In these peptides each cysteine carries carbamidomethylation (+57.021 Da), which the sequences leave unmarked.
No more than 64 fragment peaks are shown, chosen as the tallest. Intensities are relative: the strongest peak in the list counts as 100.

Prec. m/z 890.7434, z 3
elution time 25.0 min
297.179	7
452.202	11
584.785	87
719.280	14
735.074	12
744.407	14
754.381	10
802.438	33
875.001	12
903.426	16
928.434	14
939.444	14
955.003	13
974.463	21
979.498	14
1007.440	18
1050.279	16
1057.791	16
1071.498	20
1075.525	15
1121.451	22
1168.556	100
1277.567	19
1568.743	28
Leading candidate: VHVPGCMFYGQPEPPAPCTCPLR (prob. 60%)
Measured neutral mass: 2669.208 Da
Ions assigned: 903.426 y7, 974.463 y8, 1071.498 y9, 1168.556 y10, 584.785 y10++, 928.434 b8, 1277.567 y22-NH3++

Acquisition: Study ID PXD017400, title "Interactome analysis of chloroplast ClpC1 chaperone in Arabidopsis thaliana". Sample source (organism): Arabidopsis thaliana. Sample details: material: rosette leaf, StrepTactin affinity eluate. Proteins were cut into peptides with trypsin. Source instrument: Q Exactive.